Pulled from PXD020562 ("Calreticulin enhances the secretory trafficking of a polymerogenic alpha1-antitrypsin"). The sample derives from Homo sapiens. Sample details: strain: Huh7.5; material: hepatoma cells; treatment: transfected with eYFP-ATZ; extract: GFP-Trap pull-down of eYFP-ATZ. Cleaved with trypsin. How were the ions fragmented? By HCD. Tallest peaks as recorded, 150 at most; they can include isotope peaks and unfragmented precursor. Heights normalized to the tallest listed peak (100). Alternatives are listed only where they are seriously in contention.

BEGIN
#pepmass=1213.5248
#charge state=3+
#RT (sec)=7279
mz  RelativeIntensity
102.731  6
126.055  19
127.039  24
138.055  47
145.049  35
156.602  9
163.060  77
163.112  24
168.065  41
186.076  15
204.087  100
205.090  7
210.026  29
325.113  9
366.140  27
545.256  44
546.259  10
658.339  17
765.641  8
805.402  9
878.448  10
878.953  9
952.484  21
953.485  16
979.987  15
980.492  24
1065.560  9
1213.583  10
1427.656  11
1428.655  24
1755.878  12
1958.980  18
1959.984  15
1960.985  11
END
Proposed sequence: YLGNATAIFFLPDEGK plus an N-glycan near 1882 Da; its composition is open, taking the precursor as the M+1 isotope peak (prob. 0.90)
Annotation: 545.26 y5+; 658.34 y6+; 805.40 y7+; 952.48 y8+; 1065.56 y9+; 138.06 HexNAc fragment oxonium; 168.07 HexNAc-2H2O oxonium; 186.08 HexNAc-H2O oxonium; 204.09 HexNAc oxonium; 366.14 HexHexNAc oxonium; 878.45 Y0++; 979.99 Y1++; 1755.88 Y0+; 1958.98 Y1+; 205.09 HexNAc oxonium isotope; 546.26 y5+ isotope; 878.95 Y0++ isotope; 953.49 y8+ isotope; 980.49 Y1++ isotope; 1959.98 Y1+ isotope; 1960.99 Y1+ 2nd isotope